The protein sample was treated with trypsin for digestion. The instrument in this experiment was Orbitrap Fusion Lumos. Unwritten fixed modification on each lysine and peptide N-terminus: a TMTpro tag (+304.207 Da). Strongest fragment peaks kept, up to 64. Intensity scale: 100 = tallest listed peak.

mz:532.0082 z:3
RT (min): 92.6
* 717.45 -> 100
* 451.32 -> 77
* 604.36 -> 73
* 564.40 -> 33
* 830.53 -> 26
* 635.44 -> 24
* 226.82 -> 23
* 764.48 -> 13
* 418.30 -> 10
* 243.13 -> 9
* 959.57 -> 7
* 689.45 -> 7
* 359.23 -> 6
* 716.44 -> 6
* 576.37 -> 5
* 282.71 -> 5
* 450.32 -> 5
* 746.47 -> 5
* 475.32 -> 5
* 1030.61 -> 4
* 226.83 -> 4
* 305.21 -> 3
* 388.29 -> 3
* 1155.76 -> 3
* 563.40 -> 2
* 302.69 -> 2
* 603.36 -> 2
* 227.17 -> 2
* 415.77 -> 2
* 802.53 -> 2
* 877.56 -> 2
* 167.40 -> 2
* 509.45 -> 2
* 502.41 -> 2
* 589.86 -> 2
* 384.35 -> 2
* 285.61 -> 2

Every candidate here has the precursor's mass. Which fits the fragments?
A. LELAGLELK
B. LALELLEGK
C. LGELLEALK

Best fit: C
b and y ion matches: 5 for A, 2 for B and 13 for C.

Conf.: 99%
Labelled peaks: 717.45 b4 | 451.32 y1 | 604.36 b3 | 564.40 y2 | 830.53 b5 | 635.44 y3 | 764.48 y4 | 418.30 b1 | 243.13 internal-EL | 959.57 b6 | 689.45 a4 | 576.37 a3 | 282.71 y2++ | 746.47 y4-H2O | 475.32 b2 | 1030.61 b7 | 305.21 tag ion | 227.17 internal-LL | 802.53 a5 | 877.56 y5